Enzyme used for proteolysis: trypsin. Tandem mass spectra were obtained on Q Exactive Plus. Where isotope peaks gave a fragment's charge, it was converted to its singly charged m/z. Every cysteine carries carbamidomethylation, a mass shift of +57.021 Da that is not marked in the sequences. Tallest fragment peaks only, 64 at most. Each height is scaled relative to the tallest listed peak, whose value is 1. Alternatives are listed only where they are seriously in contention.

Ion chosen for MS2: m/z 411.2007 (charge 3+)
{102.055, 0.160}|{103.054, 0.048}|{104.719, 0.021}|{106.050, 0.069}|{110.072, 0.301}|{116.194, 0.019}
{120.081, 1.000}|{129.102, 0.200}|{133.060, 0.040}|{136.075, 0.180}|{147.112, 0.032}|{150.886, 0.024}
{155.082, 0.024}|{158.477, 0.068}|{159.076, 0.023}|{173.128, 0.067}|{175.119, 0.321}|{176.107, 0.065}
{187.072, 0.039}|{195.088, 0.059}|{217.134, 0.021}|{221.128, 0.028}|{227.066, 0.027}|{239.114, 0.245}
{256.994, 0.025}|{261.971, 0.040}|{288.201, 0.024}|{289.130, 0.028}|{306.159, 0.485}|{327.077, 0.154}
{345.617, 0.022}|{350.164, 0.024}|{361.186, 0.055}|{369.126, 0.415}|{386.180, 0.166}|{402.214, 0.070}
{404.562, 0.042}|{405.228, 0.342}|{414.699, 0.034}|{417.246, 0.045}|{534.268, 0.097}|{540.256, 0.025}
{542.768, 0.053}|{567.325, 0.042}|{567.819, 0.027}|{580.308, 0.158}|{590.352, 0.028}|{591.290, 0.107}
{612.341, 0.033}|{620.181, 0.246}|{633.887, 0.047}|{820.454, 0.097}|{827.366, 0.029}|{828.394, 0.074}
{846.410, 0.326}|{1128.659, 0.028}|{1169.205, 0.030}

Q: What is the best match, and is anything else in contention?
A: FTHPGTGEVMR
Posterior probability: 99%

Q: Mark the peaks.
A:
| m/z | ion |
|---|---|
| 102.055 | imm. E |
| 110.072 | imm. H |
| 120.081 | imm. F |
| 155.082 | internal PG |
| 159.076 | internal GT |
| 175.119 | y1 |
| 187.072 | internal GE |
| 221.128 | a2 |
| 239.114 | internal TH |
| 289.130 | y2-NH3 |
| 306.159 | y2 |
| 386.180 | b3 |
| 405.228 | y3 |
| 534.268 | y4 |
| 540.256 | b5 |
| 542.768 | y10++ |
| 591.290 | y5 |
| 827.366 | b8 |
| 828.394 | y8-H2O |
| 846.410 | y8 |